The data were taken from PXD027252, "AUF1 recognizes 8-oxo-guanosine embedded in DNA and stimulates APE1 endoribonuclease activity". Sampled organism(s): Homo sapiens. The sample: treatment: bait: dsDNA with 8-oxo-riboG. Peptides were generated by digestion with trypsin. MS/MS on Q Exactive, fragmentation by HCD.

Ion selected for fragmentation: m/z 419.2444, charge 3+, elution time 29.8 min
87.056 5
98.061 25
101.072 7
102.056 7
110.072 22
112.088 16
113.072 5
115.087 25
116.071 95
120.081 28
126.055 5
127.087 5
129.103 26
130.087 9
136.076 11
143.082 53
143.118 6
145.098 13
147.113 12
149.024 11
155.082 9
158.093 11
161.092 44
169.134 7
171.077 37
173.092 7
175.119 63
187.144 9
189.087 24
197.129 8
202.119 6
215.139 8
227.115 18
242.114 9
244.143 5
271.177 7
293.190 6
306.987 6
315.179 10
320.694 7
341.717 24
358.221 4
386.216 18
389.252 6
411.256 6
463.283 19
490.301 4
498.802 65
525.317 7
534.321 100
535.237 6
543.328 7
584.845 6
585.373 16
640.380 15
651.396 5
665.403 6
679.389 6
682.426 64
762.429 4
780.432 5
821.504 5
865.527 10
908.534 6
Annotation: 175.119 -> y(1) | 389.252 -> y(3) | 585.373 -> y(5) | 293.190 -> y(5)^2 | 682.426 -> y(6) | 341.717 -> y(6)^2 | 463.283 -> y(8)^2 | 498.802 -> y(9)^2 | 534.321 -> y(10)^2 | 584.845 -> y(11)^2 | 189.087 -> b(2) | 158.093 -> y(1)-NH3 | 271.177 -> y(2)-NH3 | 665.403 -> y(6)-NH3 | 821.504 -> y(7)-NH3 | 411.256 -> y(7)-NH3^2 | 908.534 -> y(8)-NH3 | 525.317 -> y(10)-H2O^2 | 171.077 -> b(2)-H2O | 242.114 -> b(3)-H2O | 161.092 -> a(2) | 115.087 -> AA-CO internal | 143.082 -> AA internal | 145.098 -> TA-CO internal | 155.082 -> TA-H2O internal | 169.134 -> PV-CO internal | 173.092 -> TA internal | 187.144 -> TL-CO internal | 197.129 -> PV internal | 215.139 -> TL internal | 244.143 -> SR internal | 315.179 -> ASR internal | 386.216 -> AASR internal | 112.088 -> Imm-R-NH3
Rank 1: STAASRPPVTLR (99%)
PTMs: none; Formula: C53H94N18O17; Precursor mass error: +5.5 ppm; Intensity explained: 65%; Cleavages seen: 8 of 11; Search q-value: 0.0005; Stretches of unproven order: S5-R6, P8-V9, T10-L11